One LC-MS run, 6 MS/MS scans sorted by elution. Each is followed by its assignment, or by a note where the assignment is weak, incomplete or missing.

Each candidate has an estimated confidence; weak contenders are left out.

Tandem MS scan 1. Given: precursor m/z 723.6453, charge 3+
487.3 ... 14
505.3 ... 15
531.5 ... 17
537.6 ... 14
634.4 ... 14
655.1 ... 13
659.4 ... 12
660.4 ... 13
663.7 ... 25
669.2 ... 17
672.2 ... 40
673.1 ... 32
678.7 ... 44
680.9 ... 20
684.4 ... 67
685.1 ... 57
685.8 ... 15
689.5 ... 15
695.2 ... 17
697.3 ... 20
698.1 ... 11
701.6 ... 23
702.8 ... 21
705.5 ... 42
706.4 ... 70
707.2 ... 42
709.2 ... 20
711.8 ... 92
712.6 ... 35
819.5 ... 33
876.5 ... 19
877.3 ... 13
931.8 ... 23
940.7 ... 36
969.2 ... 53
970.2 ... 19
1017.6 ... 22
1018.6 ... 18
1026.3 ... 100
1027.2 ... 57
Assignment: EKTGTDENTDSKDSENQGNV with an M+1 precursor 35% / EKTGTDEN[+0.9840]TDSKDSENQGNV 25%
A deamidated peptide is hard to tell from a heavier isotope of the unmodified one.
Peak labels (best match): 1026.3 -> b19++; 711.8 -> b13++; 684.4 -> b19+++; 969.2 -> b18++; 940.7 -> b17++; 819.5 -> b15++; 876.5 -> b16++; 660.4 -> y6

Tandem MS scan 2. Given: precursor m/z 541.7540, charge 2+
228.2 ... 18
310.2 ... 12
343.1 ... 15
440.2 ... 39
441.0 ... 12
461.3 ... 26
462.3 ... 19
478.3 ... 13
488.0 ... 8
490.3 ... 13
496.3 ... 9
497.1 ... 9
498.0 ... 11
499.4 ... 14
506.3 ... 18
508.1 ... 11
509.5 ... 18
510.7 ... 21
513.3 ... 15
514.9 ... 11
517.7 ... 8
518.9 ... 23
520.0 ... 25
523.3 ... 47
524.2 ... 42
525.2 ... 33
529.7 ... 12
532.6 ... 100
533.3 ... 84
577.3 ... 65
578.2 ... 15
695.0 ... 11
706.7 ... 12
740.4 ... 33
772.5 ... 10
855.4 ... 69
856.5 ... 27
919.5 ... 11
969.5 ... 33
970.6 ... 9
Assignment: INDYN[+0.9840]DVTK 98%
Peak labels: 532.6 -> p-H2O++; 855.4 -> y7; 577.3 -> y5; 969.5 -> y8; 740.4 -> y6; 856.5 -> y7 13C; 462.3 -> y4; 228.2 -> b2; 506.3 -> b4; 578.2 -> y5 13C; 343.1 -> b3; 478.3 -> a4; 919.5 -> b8-NH3; 970.6 -> y8 13C

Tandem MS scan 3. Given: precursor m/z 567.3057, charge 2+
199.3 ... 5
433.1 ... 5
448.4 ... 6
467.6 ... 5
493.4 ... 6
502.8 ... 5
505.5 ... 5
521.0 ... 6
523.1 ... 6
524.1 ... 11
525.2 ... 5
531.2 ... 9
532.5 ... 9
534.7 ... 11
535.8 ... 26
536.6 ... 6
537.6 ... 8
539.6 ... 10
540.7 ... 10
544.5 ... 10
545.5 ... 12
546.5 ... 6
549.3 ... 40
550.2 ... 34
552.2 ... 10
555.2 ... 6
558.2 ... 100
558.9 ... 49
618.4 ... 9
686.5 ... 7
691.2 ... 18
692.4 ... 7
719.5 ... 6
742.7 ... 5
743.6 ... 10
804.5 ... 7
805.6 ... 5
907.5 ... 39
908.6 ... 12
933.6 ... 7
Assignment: ILTSTAVGN[+0.9840]EK 90%
Taxon: Clostridioides difficile
Peak labels: 558.2 -> p-H2O++; 907.5 -> y9; 908.6 -> y9 13C; 743.6 -> b8; 618.4 -> y6; 686.5 -> b7; 448.4 -> y4; 719.5 -> y7; 199.3 -> a2

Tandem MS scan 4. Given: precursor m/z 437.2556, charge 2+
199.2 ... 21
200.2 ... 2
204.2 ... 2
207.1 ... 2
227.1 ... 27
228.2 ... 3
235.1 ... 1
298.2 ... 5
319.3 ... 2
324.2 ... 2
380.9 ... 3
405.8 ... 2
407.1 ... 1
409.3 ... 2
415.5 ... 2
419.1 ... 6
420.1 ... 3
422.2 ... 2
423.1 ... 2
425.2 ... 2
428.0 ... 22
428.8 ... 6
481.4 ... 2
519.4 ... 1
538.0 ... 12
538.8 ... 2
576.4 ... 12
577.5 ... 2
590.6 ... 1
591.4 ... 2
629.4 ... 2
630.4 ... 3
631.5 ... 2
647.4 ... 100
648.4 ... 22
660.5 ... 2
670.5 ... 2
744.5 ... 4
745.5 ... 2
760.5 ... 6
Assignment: ILAGSLN[+0.9840]GK 95%
Peak labels: 647.4 -> y7; 227.1 -> b2; 648.4 -> y7 13C; 428.0 -> p-H2O++; 199.2 -> a2; 576.4 -> y6; 760.5 -> y8; 298.2 -> b3; 630.4 -> y7-NH3; 380.9 -> y8++; 319.3 -> y3; 670.5 -> b7; 577.5 -> y6 13C; 204.2 -> y2

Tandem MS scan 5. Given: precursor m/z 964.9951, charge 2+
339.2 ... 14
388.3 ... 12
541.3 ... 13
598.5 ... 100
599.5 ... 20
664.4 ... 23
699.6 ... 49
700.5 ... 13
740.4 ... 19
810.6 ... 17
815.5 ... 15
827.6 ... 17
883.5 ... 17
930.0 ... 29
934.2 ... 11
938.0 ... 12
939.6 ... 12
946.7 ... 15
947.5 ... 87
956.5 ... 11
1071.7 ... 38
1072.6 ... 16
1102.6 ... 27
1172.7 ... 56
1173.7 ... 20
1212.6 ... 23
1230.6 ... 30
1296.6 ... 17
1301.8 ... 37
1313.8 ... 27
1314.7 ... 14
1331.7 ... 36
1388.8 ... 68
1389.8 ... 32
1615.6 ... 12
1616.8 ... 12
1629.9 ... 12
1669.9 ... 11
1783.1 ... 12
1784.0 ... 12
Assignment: IAQN[+0.9840]LSETDEQTPLQIK 80% / IAQ[+0.9840]NLSETDEQTPLQIK 20%
The peaks do not settle the modification site.
Peak labels (best match): 598.5 -> y5; 1388.8 -> y12; 1172.7 -> y10; 699.6 -> y6; 1071.7 -> y9; 1301.8 -> y11; 1331.7 -> b12; 1389.8 -> y12 13C; 1230.6 -> b11; 1313.8 -> b12-H2O; 1102.6 -> b10; 1212.6 -> b11-H2O; 599.5 -> y5 13C; 1173.7 -> y10 13C; 740.4 -> b7-NH3; 827.6 -> y7; 810.6 -> y7-NH3; 1072.6 -> y9 13C; 541.3 -> b5; 700.5 -> y6 13C; 1784.0 -> b16 13C; 1783.1 -> b16; 388.3 -> y3; 939.6 -> y8-NH3; 1669.9 -> b15

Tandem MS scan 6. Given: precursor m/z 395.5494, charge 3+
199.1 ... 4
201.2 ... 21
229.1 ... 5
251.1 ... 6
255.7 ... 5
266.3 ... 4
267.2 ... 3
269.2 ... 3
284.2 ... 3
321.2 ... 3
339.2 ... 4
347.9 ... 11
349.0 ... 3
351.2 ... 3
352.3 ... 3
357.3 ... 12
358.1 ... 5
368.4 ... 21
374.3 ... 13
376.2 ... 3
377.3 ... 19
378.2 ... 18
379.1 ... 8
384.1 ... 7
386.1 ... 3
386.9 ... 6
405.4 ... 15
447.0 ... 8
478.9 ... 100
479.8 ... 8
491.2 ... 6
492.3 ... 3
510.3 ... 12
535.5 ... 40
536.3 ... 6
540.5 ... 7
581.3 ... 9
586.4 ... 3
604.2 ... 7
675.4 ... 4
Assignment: N[+0.9840]LM[+15.9949]DLAIIHK 99%
Peak labels: 478.9 -> y8++; 535.5 -> y9++; 201.2 -> a2; 405.4 -> y7++; 357.3 -> y9+++; 510.3 -> y4; 347.9 -> y6++; 581.3 -> y5; 604.2 -> b5; 491.2 -> b4; 229.1 -> b2; 255.7 -> y4++; 675.4 -> b6; 199.1 -> y3++; 376.2 -> b3; 284.2 -> y2

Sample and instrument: The sample analysed here came from Clostridioides difficile 050-P50-2011. The study examines how Clostridioides difficile adapts to iron limitation and what role the ferric uptake regulator Fur plays, using transcriptomics, proteomics and metabolomics. Wild type and a fur mutant were grown in minimal medium with low (0.2 µM) or high (15 µM) iron and harvested in exponential phase. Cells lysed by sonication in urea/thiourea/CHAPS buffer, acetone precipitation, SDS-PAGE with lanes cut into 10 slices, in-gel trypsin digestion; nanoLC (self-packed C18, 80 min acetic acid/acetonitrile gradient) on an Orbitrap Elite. The sample: material: cells (cytoplasmic proteome); genotype: wild type; treatment: high iron; dose: 15 µM iron; time: exponential growth phase; medium: Clostridium difficile minimal medium (CDMM). Proteins were digested with trypsin. Fragment spectra were generated by CID and measured on LTQ Orbitrap Elite. Fragments were measured at unit resolution, so match them within 0.5 m/z.